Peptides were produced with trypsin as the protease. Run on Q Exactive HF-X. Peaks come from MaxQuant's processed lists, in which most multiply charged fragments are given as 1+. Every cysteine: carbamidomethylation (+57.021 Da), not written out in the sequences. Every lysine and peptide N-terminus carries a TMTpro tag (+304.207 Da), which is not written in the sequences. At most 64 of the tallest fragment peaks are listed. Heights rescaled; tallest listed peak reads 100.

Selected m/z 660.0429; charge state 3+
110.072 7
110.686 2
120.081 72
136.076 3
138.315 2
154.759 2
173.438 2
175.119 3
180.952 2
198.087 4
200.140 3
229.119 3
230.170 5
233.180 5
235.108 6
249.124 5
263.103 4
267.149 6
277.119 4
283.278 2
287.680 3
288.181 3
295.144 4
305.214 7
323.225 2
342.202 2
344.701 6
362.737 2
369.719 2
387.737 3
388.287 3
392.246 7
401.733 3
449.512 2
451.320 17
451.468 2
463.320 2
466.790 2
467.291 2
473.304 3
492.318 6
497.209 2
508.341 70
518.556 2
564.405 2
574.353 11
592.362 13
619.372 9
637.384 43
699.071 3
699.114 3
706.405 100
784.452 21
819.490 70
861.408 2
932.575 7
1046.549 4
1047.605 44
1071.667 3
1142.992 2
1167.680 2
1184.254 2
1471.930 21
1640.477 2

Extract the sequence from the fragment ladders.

Precursor m/z = 660.0429, charge = 3+, neutral mass = 1977.107 Da.

y ladder, read from the C-terminal end, beginning with water plus a proton (19.018):
y1 451.320: +432.302 = K(+304.21)
y2 508.341: +57.021 = G
y3 637.384: +129.043 = E
y4 784.452: +147.068 = F
y6 1046.549: +262.097 = a gap that may be D + F, or M + M (this step gives no order)
The gap from the last y ion to the whole peptide (MH+) is 931.57, which corresponds to an unresolved gap

b fragments, read from the N-terminus, starting with one proton (1.007):
b1 392.246: +391.239 = S with the terminal +304.21
b3 592.362: +200.116 = a gap that may be L/I + S, or T + V (this step gives no order)
b4 706.405: +114.043 = N
b5 819.490: +113.085 = L/I
b6 932.575: +113.085 = L/I
b7 1047.605: +115.030 = D

b 1047.605 plus y 784.452 differs from the neutral mass plus two protons by 147.06 = F

Partial sequence: S[200.116 Da]NLLDFFEGK. Read L as L or I.

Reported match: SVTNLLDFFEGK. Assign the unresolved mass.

VT weighs 200.116, for the gap of 200.116.
Whole peptide: calculated 1977.107 Da, measured 1977.107.

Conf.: almost certain, 99%
Peak annotations: y1 451.32; y2 508.34; y3 637.38; y4 784.45; y6 1046.55; b1 392.25; b3 592.36; b4 706.41; b5 819.49; b6 932.58; b7 1047.61; y3-H2O 619.37; b2-H2O 473.30; b3-H2O 574.35; a2 463.32; internal LD 229.12; internal DF-CO 235.11; internal FE-CO 249.12; internal DF 263.10; internal FF-CO 267.15; internal FE 277.12; internal FF 295.14; internal LLD 342.20; imm F 120.08; tag ion 305.21